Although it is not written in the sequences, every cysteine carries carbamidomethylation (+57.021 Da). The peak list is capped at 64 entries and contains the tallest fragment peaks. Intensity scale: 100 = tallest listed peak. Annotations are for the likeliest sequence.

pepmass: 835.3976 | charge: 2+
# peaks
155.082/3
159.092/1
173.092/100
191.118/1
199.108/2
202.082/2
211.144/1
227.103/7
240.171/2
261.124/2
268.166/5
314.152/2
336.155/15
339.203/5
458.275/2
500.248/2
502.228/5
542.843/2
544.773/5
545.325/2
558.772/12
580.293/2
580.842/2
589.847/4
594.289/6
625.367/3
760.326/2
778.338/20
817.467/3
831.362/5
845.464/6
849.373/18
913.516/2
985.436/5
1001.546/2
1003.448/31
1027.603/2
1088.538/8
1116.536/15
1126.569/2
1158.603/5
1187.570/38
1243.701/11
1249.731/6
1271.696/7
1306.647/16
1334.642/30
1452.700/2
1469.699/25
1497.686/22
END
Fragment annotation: 155.08 = y(2)-H2O+ | 173.09 = y(2)+ | 261.12 = YP internal | 268.17 = PGI internal | 336.16 = y(3)+ | 339.20 = APGI internal | 500.25 = b(4)+ | 502.23 = b(9)++ | 558.77 = b(10)++ | 594.29 = b(11)++ | 760.33 = b(6)-H2O+ | 778.34 = b(6)+ | 831.36 = b(7)-H2O+ | 849.37 = b(7)+ | 985.44 = b(9)-H2O+ | 1003.45 = b(9)+ | 1088.54 = a(10)+ | 1116.54 = b(10)+ | 1187.57 = b(11)+ | 1306.65 = a(12)+ | 1334.64 = b(12)+ | 1469.70 = a(13)+ | 1497.69 = b(13)+
Candidate: EVDRYDAPGIAFYPG
Confidence in the match: 99%
Modified residues: none
Formula: C77H108N18O24
Calculated monoisotopic mass: 1668.7784 Da
Cleavages seen: 8 of 14
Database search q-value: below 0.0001
From protein: Proton-activated chloride channel (Pacc1, Q9D771)

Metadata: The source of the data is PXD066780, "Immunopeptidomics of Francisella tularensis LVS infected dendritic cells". Enzyme field: none; sample not digested. MS/MS acquired on Q Exactive.